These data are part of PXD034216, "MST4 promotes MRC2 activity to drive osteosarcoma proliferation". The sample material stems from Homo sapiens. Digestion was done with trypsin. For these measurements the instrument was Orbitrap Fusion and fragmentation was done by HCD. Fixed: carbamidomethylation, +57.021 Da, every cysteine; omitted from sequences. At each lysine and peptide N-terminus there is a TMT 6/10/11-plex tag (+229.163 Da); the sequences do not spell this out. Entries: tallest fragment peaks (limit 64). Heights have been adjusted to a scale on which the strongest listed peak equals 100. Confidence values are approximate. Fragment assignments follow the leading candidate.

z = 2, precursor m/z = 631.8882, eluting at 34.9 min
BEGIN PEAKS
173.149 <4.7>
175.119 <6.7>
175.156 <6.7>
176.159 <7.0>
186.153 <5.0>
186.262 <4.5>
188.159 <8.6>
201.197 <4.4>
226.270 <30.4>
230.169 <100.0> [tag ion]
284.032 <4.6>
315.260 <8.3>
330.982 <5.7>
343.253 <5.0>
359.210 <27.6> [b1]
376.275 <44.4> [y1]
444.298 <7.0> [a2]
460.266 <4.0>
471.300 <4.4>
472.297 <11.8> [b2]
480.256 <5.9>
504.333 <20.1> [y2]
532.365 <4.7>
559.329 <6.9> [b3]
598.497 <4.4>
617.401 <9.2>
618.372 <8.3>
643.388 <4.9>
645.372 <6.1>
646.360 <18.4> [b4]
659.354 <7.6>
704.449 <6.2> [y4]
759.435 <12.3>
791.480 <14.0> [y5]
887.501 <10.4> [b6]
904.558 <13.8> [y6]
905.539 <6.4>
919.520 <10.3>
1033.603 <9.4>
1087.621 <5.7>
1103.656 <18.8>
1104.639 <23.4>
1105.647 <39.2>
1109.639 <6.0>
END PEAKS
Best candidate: ELSSLQK
How sure: firm
Elemental formula: C50[13C]8H101N11[15N]2O17; Bonds covered: 6 of 6; From protein: Centrosomal protein of 44 kDa (CEP44, Q9C0F1); Location: 122-128; Organism: Homo sapiens; Precursor neutral mass: 1261.762 Da; Order not fixed by the main ion series: none